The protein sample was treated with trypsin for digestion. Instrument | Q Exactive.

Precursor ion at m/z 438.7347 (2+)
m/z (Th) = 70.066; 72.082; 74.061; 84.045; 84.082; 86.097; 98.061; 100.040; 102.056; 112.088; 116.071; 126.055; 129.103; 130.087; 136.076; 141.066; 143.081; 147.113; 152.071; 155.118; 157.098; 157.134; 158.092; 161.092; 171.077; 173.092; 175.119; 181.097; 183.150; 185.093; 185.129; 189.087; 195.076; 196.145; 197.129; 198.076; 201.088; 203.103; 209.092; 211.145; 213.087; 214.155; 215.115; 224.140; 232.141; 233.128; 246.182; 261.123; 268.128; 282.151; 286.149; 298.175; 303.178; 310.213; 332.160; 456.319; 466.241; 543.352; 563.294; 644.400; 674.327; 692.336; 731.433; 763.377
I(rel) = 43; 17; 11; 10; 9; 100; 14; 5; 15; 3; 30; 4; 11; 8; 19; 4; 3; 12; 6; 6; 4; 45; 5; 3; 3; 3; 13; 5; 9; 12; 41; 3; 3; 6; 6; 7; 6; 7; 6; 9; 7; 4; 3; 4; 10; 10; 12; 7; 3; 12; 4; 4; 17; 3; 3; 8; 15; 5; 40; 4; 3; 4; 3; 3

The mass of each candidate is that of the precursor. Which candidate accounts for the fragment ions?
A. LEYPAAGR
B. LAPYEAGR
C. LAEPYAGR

Answer C: LAEPYAGR. The b and y ion matches total 4 for A, 6 for B and 9 for C.

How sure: very high
Ions assigned: 70.066 imm. P | 84.045 imm. E-H2O | 86.097 imm. L/I | 102.056 imm. E | 112.088 imm. R-NH3 | 136.076 imm. Y | 157.134 a2 | 158.092 y1-NH3 | 173.092 int(AE-CO) | 175.119 y1 | 185.129 b2 | 201.088 int(AE) | 215.115 y2-NH3 | 232.141 y2 | 233.128 int(PY-CO) | 261.123 int(PY) | 282.151 y5++ | 286.149 y3-NH3 | 303.178 y3 | 332.160 int(PYA) | 466.241 y4 | 563.294 y5 | 674.327 y6-H2O | 692.336 y6 | 763.377 y7